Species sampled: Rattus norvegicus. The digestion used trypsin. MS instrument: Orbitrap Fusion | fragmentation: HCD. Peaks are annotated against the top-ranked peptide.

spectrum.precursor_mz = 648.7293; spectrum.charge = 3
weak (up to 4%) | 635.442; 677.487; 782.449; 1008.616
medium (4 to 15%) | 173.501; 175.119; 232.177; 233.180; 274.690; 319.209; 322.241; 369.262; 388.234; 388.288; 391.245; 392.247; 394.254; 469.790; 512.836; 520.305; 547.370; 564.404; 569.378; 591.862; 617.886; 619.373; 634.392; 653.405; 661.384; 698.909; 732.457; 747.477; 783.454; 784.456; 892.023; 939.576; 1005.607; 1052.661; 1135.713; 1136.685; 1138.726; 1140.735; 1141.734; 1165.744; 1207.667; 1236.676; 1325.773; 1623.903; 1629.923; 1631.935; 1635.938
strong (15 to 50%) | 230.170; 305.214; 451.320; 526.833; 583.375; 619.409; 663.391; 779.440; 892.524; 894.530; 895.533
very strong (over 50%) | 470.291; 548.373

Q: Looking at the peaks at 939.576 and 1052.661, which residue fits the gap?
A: Observed 113.085, residue mass 113.084, matched to leucine or isoleucine (L/I).

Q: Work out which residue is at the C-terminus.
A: K (lysine).

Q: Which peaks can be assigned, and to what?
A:
451.320 → y1 +K(+304.21)
548.373 → y2 +P
274.690 → y2++
619.409 → y3 +A
779.440 → y4 +C(+57.02)
892.524 → y5 +I
1005.607 → y6 +L
1207.667 → y8 +SD
369.262 → b1++ +(+304.21)-K(+304.21)
939.576 → b3 +SD
470.291 → b3++
1052.661 → b4 +L
526.833 → b4++
1165.744 → b5 +I
583.375 → b5++
1325.773 → b6 +C(+57.02)
663.391 → b6++
698.909 → b7++ +A
305.214 → tag ion

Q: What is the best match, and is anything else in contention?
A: (+304.21)-K(+304.21)SDLIC(+57.02)APK(+304.21), probability 0.99

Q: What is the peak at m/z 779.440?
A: The annotation at m/z 779.440 is y4, which stands for the last 4 residues (CAPK), charge 1+.